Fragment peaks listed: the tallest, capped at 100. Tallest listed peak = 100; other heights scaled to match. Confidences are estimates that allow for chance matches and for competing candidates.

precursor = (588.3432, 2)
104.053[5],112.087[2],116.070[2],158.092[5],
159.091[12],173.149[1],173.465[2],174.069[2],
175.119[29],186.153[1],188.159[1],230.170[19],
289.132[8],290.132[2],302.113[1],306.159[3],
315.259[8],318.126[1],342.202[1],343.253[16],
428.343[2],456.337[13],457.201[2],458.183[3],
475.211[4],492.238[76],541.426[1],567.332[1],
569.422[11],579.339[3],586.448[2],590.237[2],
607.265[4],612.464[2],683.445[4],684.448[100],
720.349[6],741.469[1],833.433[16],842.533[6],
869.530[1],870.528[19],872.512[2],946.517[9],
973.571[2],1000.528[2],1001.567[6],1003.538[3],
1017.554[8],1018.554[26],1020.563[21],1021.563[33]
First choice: (+229.16)-LLLDWMR
Match confidence: 99%
Mods: a TMT 6/10/11-plex tag on the N-terminus | Chemical formula: C52[13C]4H91N12[15N]O12S | Cleavages seen: 6 of 6 | Neutral mass: 1174.672 Da | Stretches of unproven order: none
Assignments: [(104.053, "imm M"), (112.087, "imm R-NH3"), (158.092, "y1-NH3"), (159.091, "imm W"), (175.119, "y1"), (230.170, "intact tag"), (289.132, "y2-NH3"), (290.132, "int. WM-CO"), (302.113, "int. DW"), (306.159, "y2"), (315.259, "a1"), (318.126, "int. WM"), (342.202, "int. LLD"), (343.253, "b1"), (428.343, "a2"), (456.337, "b2"), (475.211, "y3-NH3"), (492.238, "y3"), (541.426, "a3"), (569.422, "b3"), (579.339, "prec-H2O^2"), (590.237, "y4-NH3"), (607.265, "y4"), (684.448, "b4"), (720.349, "y5"), (833.433, "y6"), (842.533, "a5"), (870.528, "b5"), (973.571, "a6"), (1001.567, "b6")]

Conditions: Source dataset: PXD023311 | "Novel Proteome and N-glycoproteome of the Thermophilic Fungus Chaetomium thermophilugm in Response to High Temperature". Species sampled: Thermochaetoides thermophila. Sample details: strain: CGMCC 3.17990; material: mycelium; medium: CCM medium; time: 3 days growth; temperature: 30, 50 and 55 °C mixed in one TMT set; fraction: 13. Enzyme: trypsin. Instrument = Q Exactive Plus; fragmentation = HCD.